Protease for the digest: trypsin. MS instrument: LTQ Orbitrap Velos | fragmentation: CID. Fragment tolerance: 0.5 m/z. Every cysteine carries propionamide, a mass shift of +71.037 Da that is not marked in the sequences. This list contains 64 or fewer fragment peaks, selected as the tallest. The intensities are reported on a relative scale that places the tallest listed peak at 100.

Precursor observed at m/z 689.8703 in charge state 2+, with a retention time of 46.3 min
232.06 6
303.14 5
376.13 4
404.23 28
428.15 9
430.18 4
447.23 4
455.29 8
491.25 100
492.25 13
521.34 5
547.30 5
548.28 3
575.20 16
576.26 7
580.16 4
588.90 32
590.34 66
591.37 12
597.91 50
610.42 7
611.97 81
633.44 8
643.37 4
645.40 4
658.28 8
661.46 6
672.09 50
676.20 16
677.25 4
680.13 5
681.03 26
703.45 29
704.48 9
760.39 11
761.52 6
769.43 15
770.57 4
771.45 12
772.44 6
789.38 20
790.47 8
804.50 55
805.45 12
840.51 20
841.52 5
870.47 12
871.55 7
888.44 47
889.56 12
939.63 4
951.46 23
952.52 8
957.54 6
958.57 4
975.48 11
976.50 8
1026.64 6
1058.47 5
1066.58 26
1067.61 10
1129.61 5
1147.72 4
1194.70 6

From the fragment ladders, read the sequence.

The precursor has m/z 689.8703 and charge 2+, which gives a neutral mass of 1377.726 Da.

y series, C-terminal end first, starting from the mass of water plus a proton (19.018):
y2 232.06: +213.04 = a gap, perhaps G + R, or N + V
y3 303.14: +71.08 = A
y4 404.23: +101.09 = T
y5 491.25: +87.02 = S
y6 590.34: +99.09 = V
y7 703.45: +113.11 = L/I
y8 804.50: +101.05 = T
y9 951.46: +146.96 = F
y10 1066.58: +115.12 = D
y11 1194.70: +128.12 = K/Q
Last y ion to whole peptide (MH+): 184.03 = a gap, perhaps A + L/I, or P + S

Here is the b series, read from the N-terminus and starting from a proton (1.007):
b? 428.15: +427.14 = a gap that this step does not resolve
b? 575.20: +147.05 = F
b? 676.20: +101.00 = T
b? 789.38: +113.18 = L/I
b? 888.44: +99.06 = V
b? 975.48: +87.04 = S
b? 1147.72: +172.24 = a gap, perhaps A + T, or D + G
Subtract the last b ion from the whole peptide (MH+, less water): 213.00 = a gap, perhaps G + R, or N + V

What the steps support is <184.03>(K/Q)DFTLVSTA<213.04>; they leave the rest open. I and L are not distinguished.

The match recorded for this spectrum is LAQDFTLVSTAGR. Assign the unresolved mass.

LA weighs 184.121, for the gap of 184.03.
GR weighs 213.123, for the gap of 213.04.
Its calculated mass is 1377.725 Da, and the precursor gives 1377.726.

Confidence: confident, 99%
Peaks accounted for: 232.06: y2+; 303.14: y3+; 404.23: y4+; 428.15: b4+; 491.25: y5+; 492.25: y5+ isotope; 547.30: a5+; 575.20: b5+; 576.26: b5+ isotope; 588.90: y11-H2O++; 590.34: y6+; 591.37: y6+ isotope; 597.91: y11++; 633.44: y12++; 658.28: b6-H2O+; 676.20: b6+; 677.25: b6+ isotope; 681.03: prec-H2O++; 703.45: y7+; 704.48: y7+ isotope; 771.45: b7-H2O+; 789.38: b7+; 790.47: b7+ isotope; 804.50: y8+; 805.45: y8+ isotope; 870.47: b8-H2O+; 888.44: b8+; 889.56: b8+ isotope; 951.46: y9+; 952.52: y9+ isotope; 957.54: b9-H2O+; 975.48: b9+; 976.50: b9+ isotope; 1058.47: b10-H2O+; 1066.58: y10+; 1067.61: y10+ isotope; 1129.61: b11-H2O+; 1147.72: b11+; 1194.70: y11+